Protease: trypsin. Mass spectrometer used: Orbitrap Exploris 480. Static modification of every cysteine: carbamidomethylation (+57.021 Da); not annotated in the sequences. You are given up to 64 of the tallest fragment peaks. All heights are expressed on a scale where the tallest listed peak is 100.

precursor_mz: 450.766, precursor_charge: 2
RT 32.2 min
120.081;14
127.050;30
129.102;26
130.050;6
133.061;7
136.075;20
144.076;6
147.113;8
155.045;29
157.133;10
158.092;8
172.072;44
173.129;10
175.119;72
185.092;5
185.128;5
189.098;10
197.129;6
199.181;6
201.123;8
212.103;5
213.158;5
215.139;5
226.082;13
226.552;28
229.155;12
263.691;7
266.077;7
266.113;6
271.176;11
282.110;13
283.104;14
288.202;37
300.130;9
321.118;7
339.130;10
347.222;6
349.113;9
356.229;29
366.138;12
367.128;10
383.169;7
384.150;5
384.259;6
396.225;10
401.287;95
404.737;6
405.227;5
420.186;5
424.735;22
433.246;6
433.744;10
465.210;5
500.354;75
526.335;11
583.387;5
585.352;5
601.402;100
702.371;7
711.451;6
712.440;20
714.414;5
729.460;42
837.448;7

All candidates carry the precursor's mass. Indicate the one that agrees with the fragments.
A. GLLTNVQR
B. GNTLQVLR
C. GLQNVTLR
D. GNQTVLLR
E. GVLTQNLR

D: GNQTVLLR. Count the b and y ions that match: 1 for A, 4 for B, 2 for C, 8 for D and 2 for E.

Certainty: very high, 99%
Labelled peaks: y1 (175.119), y2 (288.202), y3 (401.287), y4 (500.354), y5 (601.402), y6 (729.460), b2 (172.072), b3 (300.130), y1-17 (158.092), y2-17 (271.176), y3-17 (384.259), y5-18 (583.387), y6-18 (711.451), y6-17 (712.440), y6-18(2+) (356.229), b2-17 (155.045), b3-17 (283.104), b4-18 (383.169), b4-17 (384.150), a2 (144.076), int TV-28 (173.129), int TV (201.123), int VL (213.158)